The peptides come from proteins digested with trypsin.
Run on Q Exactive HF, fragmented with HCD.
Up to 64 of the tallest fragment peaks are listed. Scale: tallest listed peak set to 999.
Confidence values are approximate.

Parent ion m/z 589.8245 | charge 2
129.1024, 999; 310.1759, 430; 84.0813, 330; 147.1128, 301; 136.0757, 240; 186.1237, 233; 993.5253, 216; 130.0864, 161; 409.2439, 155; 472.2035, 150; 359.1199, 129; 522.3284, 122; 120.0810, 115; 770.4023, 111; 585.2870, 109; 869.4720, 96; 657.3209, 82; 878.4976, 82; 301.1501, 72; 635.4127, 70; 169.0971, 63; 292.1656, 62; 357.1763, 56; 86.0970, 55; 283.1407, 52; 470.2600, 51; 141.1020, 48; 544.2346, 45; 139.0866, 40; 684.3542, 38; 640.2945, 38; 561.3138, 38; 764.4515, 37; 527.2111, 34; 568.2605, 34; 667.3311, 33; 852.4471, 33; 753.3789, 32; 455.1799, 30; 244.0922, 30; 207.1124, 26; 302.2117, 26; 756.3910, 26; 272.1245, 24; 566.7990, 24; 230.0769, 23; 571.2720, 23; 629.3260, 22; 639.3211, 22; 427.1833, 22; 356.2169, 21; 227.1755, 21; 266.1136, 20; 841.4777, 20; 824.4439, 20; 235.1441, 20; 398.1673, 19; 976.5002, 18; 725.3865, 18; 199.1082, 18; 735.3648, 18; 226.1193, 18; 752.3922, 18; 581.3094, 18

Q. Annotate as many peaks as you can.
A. 147.11 [y1 +K], 310.18 [y2 +Y], 409.24 [y3 +V], 522.33 [y4 +L], 635.41 [y5 +I], 764.45 [y6 +E], 878.50 [y7 +N], 993.53 [y8 +D], 561.31 [y9 2+ +K], 186.12 [b2 +GK], 301.15 [b3 +D], 544.23 [b5 +NE], 657.32 [b6 +I], 770.40 [b7 +L], 869.47 [b8 +V], 129.10 [y1-H2O], 130.09 [y1-NH3], 292.17 [y2-H2O], 976.50 [y8-NH3], 169.10 [b2-NH3], 283.14 [b3-H2O], 398.17 [b4-NH3], 527.21 [b5-NH3], 640.29 [b6-NH3], 752.39 [b7-H2O], 753.38 [b7-NH3], 852.45 [b8-NH3], 629.33 [a6], 841.48 [a8], 581.31 [precursor-NH3 2+], 227.18 [int IL], 230.08 [int DN], 244.09 [int NE], 356.22 [int EIL], 357.18 [int NEI], 359.12 [int DNE], 470.26 [int NEIL], 472.20 [int DNEI], 84.08 [immonium K-NH3], 86.10 [immonium L/I], 136.08 [immonium Y]

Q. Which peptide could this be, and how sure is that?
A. GKDNEILVYK
Confidence: very strong, 99%
Other candidates: none in contention

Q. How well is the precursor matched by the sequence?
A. Computed m/z 589.8244, giving +0.1 ppm error.

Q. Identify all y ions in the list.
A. y1, y2, y3, y4, y5, y6, y7, y8 and y9.

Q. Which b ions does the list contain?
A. b2, b3, b5, b6, b7 and b8.